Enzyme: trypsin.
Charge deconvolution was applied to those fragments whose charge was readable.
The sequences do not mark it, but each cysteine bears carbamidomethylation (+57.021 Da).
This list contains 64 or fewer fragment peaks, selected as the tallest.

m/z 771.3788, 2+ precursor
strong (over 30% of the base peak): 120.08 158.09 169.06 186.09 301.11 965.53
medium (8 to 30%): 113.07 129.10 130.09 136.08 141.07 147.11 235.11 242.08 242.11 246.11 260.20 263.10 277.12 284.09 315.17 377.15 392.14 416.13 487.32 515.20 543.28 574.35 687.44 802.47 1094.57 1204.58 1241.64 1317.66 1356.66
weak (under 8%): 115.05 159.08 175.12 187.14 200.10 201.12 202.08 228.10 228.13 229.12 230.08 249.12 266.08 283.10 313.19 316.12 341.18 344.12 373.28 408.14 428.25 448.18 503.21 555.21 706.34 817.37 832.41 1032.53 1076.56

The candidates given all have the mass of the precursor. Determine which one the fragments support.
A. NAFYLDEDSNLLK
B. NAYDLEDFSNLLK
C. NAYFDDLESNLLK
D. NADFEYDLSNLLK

D

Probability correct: 0.99
What each peak is: y1 147.11 | y2 260.20 | y3 373.28 | y4 487.32 | y5 574.35 | y6 687.44 | y7 802.47 | y8 965.53 | y9 1094.57 | y10 1241.64 | y11 1356.66 | b2 186.09 | b3 301.11 | b4 448.18 | y1-H2O 129.10 | y1-NH3 130.09 | y9-H2O 1076.56 | b2-NH3 169.06 | b3-H2O 283.10 | b3-NH3 284.09 | a2 158.09 | internal-LS 201.12 | internal-SN 202.08 | internal-NL 228.13 | internal-DL 229.12 | internal-DF-CO 235.11 | internal-FE-CO 249.12 | internal-DF 263.10 | internal-FE 277.12 | internal-LSN 315.17 | internal-EYD 408.14 | internal-LSNL 428.25 | internal-DFEY 555.21 | F immonium 120.08 | Y immonium 136.08